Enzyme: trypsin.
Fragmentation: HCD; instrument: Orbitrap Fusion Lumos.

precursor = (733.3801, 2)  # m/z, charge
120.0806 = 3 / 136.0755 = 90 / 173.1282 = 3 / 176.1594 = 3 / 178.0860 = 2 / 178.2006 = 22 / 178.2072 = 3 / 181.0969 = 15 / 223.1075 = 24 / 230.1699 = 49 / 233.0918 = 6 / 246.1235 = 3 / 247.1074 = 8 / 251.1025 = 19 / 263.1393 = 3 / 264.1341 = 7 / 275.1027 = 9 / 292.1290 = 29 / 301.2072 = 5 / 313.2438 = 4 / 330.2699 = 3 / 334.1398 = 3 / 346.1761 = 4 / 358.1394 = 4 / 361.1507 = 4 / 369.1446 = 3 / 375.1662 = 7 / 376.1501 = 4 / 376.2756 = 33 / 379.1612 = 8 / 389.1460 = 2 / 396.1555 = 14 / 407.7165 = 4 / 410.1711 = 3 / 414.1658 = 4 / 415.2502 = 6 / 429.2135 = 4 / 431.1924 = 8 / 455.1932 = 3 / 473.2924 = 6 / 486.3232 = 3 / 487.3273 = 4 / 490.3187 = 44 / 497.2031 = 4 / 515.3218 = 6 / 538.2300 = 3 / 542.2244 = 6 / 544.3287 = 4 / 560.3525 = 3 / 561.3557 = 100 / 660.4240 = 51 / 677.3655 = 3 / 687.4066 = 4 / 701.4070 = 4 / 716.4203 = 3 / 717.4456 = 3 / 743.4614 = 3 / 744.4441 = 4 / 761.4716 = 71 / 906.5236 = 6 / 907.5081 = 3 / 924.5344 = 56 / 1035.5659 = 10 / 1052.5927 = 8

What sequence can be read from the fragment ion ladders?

The neutral mass of the precursor (m/z 733.3801, 2+) is 1464.746 Da.

y ions, from the C-terminus, starting at water plus a proton (19.018):
y1 376.2756: +357.2578 = K(+229.16)
y2 490.3187: +114.0431 = N
y3 561.3557: +71.0370 = A
y4 660.4240: +99.0683 = V
y5 761.4716: +101.0476 = T
y6 924.5344: +163.0628 = Y
y7 1052.5927: +128.0583 = Q
Spacing between the final y ion and MH+: 413.16 = a gap (residues unknown)

b ladder (N-terminus first), start = proton (1.007):
b2 251.1025: +250.0952 = a gap (could be S + Y, in either order)
b3 414.1658: +163.0633 = Y
b4 542.2244: +128.0586 = Q

Sequence with mass gaps: (250.0952 Da)YQYTVANK(tmt).

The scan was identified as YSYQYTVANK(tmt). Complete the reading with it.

The gap of 250.0952 is YS, calculated 250.095.
Its calculated mass is 1464.745 Da, and the precursor gives 1464.746.

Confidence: near certain
Ions assigned: [(136.0755, "immonium Y"), (223.1075, "a2"), (230.1699, "intact tag"), (233.0918, "b2-H2O"), (251.1025, "b2"), (264.1341, "internal YQ-CO"), (292.1290, "internal YQ"), (361.1507, "internal SYQ-H2O"), (376.2756, "y1"), (379.1612, "internal SYQ"), (396.1555, "b3-H2O"), (414.1658, "b3"), (455.1932, "internal YQY"), (473.2924, "y2-NH3"), (490.3187, "y2"), (542.2244, "b4"), (544.3287, "y3-NH3"), (561.3557, "y3"), (660.4240, "y4"), (743.4614, "y5-H2O"), (744.4441, "y5-NH3"), (761.4716, "y5"), (906.5236, "y6-H2O"), (907.5081, "y6-NH3"), (924.5344, "y6"), (1035.5659, "y7-NH3"), (1052.5927, "y7")]